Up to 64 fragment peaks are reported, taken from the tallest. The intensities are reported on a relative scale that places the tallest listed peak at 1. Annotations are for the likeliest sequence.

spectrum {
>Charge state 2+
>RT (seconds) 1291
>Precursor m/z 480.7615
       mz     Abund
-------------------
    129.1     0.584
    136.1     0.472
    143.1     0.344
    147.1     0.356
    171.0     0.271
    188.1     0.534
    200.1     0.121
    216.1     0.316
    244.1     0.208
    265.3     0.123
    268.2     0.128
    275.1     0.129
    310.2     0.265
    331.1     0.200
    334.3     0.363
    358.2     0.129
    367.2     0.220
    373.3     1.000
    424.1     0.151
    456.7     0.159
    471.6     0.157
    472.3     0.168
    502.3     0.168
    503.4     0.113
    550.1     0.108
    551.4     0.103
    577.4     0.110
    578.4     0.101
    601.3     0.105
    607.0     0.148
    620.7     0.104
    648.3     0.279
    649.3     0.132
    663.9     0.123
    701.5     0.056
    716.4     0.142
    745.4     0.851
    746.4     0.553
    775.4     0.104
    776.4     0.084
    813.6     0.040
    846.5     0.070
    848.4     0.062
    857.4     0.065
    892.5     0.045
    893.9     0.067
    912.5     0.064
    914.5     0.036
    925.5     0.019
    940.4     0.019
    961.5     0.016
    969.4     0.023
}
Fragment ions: 147.1 -> y1 +K | 244.1 -> y2 +P | 331.1 -> y3 +S | 577.4 -> y5 +VF | 648.3 -> y6 +A | 745.4 -> y7 +P | 373.3 -> y7^2 | 846.5 -> y8 +T | 216.1 -> b2 +NT | 129.1 -> y1-H2O | 367.2 -> b4-NH3 | 188.1 -> a2 | 471.6 -> precursor-H2O^2 | 649.3 -> y6+i
Sequence: NTPAVFSPK
Reliability: 99%
Alternative assignments: -
Calculated mass: 959.5076 Da | Matched intensity: 49% | Bond coverage: 7 of 8 | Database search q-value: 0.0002 | Species: Mus musculus

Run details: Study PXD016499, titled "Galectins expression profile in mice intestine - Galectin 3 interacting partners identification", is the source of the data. The sample was prepared from Mus musculus. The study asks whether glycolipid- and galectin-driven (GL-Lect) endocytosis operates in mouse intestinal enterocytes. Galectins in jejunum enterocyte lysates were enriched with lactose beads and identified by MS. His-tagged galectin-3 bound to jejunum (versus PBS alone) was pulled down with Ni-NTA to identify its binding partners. The sample: strain: C57BL/6; material: jejunum enterocytes. Protein digestion was performed with trypsin. Method used for fragmentation: HCD. MS2 resolution: low (0.5 m/z tolerance).